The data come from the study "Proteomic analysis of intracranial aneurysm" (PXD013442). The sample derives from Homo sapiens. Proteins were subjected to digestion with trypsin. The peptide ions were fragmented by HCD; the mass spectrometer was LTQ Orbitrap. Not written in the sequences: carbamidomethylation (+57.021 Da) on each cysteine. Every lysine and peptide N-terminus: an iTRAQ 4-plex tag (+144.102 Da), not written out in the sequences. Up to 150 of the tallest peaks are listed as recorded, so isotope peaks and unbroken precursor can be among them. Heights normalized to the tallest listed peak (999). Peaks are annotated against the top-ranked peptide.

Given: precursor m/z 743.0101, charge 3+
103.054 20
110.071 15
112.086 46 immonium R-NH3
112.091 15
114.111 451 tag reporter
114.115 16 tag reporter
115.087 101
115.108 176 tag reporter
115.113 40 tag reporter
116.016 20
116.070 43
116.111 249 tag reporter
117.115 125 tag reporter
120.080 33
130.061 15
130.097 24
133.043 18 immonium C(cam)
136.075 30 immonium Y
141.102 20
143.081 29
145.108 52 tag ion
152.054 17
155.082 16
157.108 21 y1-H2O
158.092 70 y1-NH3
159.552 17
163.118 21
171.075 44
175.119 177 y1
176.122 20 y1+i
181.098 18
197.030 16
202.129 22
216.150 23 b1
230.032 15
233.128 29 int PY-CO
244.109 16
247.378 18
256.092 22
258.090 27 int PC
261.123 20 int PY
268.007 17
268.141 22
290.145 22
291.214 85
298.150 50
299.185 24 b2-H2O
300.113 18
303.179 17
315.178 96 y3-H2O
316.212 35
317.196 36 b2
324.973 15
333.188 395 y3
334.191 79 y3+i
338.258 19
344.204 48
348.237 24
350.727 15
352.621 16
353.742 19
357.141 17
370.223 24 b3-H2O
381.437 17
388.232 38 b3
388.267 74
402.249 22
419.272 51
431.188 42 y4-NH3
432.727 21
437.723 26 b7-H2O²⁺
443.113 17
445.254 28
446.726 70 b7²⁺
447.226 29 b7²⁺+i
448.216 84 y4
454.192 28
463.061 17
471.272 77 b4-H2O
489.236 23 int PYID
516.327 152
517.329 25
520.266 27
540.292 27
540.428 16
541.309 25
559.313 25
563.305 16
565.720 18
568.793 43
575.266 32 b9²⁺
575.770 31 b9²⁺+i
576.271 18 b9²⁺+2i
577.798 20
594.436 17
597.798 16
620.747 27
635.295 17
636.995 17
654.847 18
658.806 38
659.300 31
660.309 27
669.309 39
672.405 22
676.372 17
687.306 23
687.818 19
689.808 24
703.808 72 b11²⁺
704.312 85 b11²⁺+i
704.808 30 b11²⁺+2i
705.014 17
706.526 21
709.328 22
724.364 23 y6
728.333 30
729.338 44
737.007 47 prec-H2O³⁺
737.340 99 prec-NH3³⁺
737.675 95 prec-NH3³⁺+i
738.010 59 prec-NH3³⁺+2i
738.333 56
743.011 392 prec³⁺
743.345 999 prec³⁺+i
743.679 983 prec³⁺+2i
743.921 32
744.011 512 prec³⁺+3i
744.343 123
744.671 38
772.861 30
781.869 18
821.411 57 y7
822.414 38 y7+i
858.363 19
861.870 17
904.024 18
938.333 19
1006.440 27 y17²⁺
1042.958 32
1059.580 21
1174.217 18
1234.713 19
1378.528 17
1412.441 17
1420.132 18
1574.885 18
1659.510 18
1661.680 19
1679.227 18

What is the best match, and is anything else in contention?
1) ATATSCRPCPCPYIDASR (confidence 99%)

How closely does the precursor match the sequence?
The m/z calculates to 743.0107, so the error is -0.8 ppm.

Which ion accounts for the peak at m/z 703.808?
mz=703.808; ion=b11²⁺; description=the first 11 residues (ATATSCRPCPC), charge 2+